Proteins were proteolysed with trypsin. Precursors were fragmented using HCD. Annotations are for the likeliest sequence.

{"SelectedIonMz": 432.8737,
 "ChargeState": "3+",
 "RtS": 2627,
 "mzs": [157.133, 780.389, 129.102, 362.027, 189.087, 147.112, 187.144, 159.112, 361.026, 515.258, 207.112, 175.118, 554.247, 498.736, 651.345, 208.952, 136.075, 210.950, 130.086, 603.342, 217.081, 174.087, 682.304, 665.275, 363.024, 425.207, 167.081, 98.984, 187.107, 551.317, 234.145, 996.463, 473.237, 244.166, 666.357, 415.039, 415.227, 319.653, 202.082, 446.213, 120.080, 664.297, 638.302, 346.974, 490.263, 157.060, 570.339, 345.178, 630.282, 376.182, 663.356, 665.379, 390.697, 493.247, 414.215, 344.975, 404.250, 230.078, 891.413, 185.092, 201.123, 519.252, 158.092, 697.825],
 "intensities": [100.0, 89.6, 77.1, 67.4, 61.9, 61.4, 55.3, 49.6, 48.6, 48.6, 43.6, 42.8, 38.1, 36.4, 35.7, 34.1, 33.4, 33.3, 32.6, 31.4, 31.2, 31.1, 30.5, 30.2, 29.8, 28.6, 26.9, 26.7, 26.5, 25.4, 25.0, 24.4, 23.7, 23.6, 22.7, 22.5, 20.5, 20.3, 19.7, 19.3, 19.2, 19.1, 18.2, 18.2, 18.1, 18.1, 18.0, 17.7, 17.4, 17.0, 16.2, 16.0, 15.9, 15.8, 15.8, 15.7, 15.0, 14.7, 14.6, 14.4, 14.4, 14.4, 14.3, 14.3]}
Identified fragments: 780.39 y6, 129.10 y1-H2O, 147.11 y1, 498.74 y8++, 130.09 y1-NH3, 174.09 a2, 551.32 y4, 996.46 y8, 202.08 b2, 446.21 y7-H2O++, 120.08 Imm-F, 390.70 y6++, 404.25 y3, 891.41 y7-H2O
Best match: NSVSENN[Deamidated]FKEK
Match probability: 80%
Other candidates: NSVSEN[Deamidated]NFKEK 20%
The site of the modification is ambiguous.
Measured neutral mass: 1295.599 Da